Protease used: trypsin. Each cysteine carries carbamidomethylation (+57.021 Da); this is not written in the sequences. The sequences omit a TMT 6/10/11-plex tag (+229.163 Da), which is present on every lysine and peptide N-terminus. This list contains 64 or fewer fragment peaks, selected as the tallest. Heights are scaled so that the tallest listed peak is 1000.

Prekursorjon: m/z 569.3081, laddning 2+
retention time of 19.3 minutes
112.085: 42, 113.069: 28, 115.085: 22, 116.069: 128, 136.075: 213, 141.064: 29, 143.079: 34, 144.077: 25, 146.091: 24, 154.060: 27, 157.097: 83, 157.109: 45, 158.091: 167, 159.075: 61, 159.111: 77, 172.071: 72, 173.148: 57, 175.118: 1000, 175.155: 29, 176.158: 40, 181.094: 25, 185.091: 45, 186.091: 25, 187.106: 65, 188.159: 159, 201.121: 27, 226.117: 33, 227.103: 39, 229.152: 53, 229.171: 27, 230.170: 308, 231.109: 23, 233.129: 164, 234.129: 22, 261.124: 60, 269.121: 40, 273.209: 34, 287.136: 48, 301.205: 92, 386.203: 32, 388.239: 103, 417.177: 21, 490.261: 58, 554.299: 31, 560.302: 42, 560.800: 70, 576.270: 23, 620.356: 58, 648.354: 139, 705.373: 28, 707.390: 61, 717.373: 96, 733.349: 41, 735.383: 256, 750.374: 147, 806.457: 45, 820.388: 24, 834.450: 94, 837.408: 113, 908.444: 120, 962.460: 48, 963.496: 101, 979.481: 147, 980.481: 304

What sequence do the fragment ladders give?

The neutral mass calculated from the precursor m/z 569.3081 and charge 2+ is 1136.602 Da.

y ladder, read from the C-terminal end, beginning with water plus a proton (19.018):
y1 175.118: +156.100 = R
y(n) 490.261: +315.143 = an open gap
y(n) 750.374: +260.113 = a gap that may be L/I + M(+15.99), or P + Y (this step gives no order)
y(n) 837.408: +87.034 = S
Last y -> MH+ (whole peptide): 300.20 = A with the terminal +229.16

b ladder (N-terminus first), start = proton (1.007):
b1 301.205: +300.198 = A with the terminal +229.16
b2 388.239: +87.034 = S
b4 648.354: +260.115 = a gap that may be L/I + M(+15.99), or P + Y (this step gives no order)
b5 735.383: +87.029 = S
b6 834.450: +99.067 = V
b7 963.496: +129.046 = E
Delta mass, final b ion to full peptide (MH+ minus water): 156.10 = R

The steps fix AS[gap 260.115]SVER, where a mass stands for residues that they leave open.

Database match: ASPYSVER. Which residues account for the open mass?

- PY: calculated 260.116, observed 260.115
Its calculated mass is 1136.603 Da, and the precursor gives 1136.602.

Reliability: 0.99
Peak annotations:
  112.085 imm. R-NH3
  136.075 imm. Y
  157.097 internal-SP-CO
  157.109 y1-H2O
  158.091 y1-NH3
  159.111 internal-SV-CO
  175.118 y1
  185.091 internal-SP
  187.106 internal-SV
  230.170 whole tag
  233.129 internal-PY-CO
  261.124 internal-PY
  273.209 a1
  287.136 y2-NH3
  301.205 b1
  386.203 y3-NH3
  388.239 b2
  490.261 y4
  560.302 parent-H2O++
  560.800 parent-NH3++
  620.356 a4
  648.354 b4
  707.390 a5
  717.373 b5-H2O
  733.349 y6-NH3
  735.383 b5
  750.374 y6
  806.457 a6
  820.388 y7-NH3
  834.450 b6
  837.408 y7
  963.496 b7